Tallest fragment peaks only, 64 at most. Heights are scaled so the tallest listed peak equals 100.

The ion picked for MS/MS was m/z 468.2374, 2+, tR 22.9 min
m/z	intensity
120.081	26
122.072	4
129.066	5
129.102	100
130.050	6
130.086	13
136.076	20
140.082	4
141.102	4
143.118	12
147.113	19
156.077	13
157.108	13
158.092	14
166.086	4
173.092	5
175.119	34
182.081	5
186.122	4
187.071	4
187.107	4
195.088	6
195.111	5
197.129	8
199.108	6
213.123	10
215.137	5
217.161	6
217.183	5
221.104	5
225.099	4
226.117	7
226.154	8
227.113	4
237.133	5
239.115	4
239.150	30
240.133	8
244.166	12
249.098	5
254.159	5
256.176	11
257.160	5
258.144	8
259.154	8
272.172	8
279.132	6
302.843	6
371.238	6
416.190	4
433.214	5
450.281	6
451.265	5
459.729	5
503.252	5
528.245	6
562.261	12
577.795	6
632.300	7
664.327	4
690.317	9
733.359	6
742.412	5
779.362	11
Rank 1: RFEEQAR
How sure: very high, 99%
Also possible: n/a
Modifications: none
Chemical formula: C39H62N14O13
Error: -2.0 ppm
Explained intensity: 24%
Bonds covered: 6 of 6
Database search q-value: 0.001
Order not shown by the fragments: none
Interpreted peaks:
120.081	26	immonium F
122.072	4	none
129.066	5	none
129.102	100	none
130.050	6	none
130.086	13	none
136.076	20	none
140.082	4	none
141.102	4	none
143.118	12	none
147.113	19	none
156.077	13	none
157.108	13	y1-H2O
158.092	14	y1-NH3
166.086	4	none
173.092	5	none
175.119	34	y1
182.081	5	none
186.122	4	none
187.071	4	none
187.107	4	none
195.088	6	none
195.111	5	none
197.129	8	none
199.108	6	none
213.123	10	none
215.137	5	none
217.161	6	none
217.183	5	none
221.104	5	none
225.099	4	none
226.117	7	none
226.154	8	none
227.113	4	none
237.133	5	none
239.115	4	none
239.150	30	none
240.133	8	none
244.166	12	none
249.098	5	none
254.159	5	none
256.176	11	none
257.160	5	none
258.144	8	none
259.154	8	none
272.172	8	none
279.132	6	none
302.843	6	none
371.238	6	none
416.190	4	b3-NH3
433.214	5	b3
450.281	6	none
451.265	5	none
459.729	5	parent-NH3²⁺
503.252	5	y4
528.245	6	none
562.261	12	b4
577.795	6	none
632.300	7	y5
664.327	4	none
690.317	9	b5
733.359	6	none
742.412	5	none
779.362	11	y6

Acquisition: Recorded for this sample: material: conidial surface peptides (trypsin shaving); medium: potato dextrose agar. The peptides come from proteins digested with trypsin. Analysis was carried out on Q Exactive HF.